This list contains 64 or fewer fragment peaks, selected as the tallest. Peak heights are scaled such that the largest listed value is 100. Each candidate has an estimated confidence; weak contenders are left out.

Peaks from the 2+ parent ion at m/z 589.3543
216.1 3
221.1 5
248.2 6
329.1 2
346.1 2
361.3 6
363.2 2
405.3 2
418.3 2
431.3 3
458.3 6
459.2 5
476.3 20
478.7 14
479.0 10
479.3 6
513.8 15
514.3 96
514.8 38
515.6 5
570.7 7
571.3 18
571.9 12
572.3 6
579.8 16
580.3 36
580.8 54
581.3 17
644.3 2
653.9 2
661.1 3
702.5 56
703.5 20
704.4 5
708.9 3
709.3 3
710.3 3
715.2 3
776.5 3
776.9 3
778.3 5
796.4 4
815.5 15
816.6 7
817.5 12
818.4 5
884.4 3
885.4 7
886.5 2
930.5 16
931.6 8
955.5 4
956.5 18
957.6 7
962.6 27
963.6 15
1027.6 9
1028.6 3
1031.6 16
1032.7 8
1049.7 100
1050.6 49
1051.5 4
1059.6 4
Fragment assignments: 248.2 y2+ | 361.3 y3+ | 702.5 y6+ | 815.5 y7+ | 962.6 y8+ | 1049.7 y9+ | 216.1 b2+ | 363.2 b3+ | 476.3 b4+ | 817.5 b7+ | 930.5 b8+ | 1031.6 b9+ | 458.3 b4-H2O+ | 580.3 parent-H2O++ | 703.5 y6+ isotope | 816.6 y7+ isotope | 818.4 b7+ isotope | 931.6 b8+ isotope | 963.6 y8+ isotope | 1050.6 y9+ isotope
Call: KSFLPMIITK, probability 0.99
Precursor mass error: -0.0 ppm
Cleavages seen: 7 of 9
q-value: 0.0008
From protein: General transcription and DNA repair factor IIH helicase subunit XPD/RAD3 (RAD3, P06839)
Location: 490-499
Species: Saccharomyces cerevisiae
Measured neutral mass: 1176.694 Da

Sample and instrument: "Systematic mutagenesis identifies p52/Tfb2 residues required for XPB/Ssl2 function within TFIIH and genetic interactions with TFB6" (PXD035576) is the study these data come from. The biological source of the sample is Saccharomyces cerevisiae. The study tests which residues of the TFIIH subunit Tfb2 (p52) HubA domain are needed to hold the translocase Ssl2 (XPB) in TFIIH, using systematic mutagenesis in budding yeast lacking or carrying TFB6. The enzyme used for digestion was trypsin. Tandem mass spectra were obtained on Orbitrap Eclipse. MS2 resolution: low (0.5 m/z tolerance).